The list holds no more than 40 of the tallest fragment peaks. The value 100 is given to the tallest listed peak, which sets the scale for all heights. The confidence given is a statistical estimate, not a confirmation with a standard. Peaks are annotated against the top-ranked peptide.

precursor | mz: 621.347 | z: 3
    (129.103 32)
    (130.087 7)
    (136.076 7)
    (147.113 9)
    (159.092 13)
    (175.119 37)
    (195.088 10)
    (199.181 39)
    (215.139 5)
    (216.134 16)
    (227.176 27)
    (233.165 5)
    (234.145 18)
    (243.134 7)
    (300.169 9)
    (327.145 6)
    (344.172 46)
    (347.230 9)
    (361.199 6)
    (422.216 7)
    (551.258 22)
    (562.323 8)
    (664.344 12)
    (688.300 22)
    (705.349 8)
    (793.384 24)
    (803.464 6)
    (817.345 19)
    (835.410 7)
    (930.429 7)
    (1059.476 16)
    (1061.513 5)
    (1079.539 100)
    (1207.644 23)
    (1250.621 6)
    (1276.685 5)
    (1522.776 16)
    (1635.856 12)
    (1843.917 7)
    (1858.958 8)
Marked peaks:
y1	175.119
y7	835.410
y9	1079.539
y10	1207.644
y12^2	705.349
y13	1522.776
y14	1635.856
b2	227.176
a2	199.181
int(TL)	215.139
int(SK)	216.134
Putative IDs:
  ILIIDSKPFSETLTER - fairly confident
Modifications: none
Elemental formula: C84H140N20O27
Share of listed intensity explained: 45%
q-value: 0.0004
Protein match: DEAD/DEAH box helicase family protein (HWQ14_10605, A0A7H8UE78)
Location: 416-431
Species: Enterobacter cloacae
Precursor neutral mass: 1861.019 Da
Order taken from the database: D5-S6, P8-F9, S10-E15

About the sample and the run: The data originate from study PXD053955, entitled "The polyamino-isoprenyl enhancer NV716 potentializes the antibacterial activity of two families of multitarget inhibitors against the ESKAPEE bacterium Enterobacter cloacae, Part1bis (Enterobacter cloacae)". This one is from Enterobacter cloacae. Sample details: strain: ATCC 23355; material: cell lysate; extract: streptavidin enrichment of click-labelled proteins. The proteins had been digested by trypsin. MS/MS acquired on Q Exactive Plus. Fragment m/z values are singly charged equivalents where a charge could be assigned, and as recorded otherwise.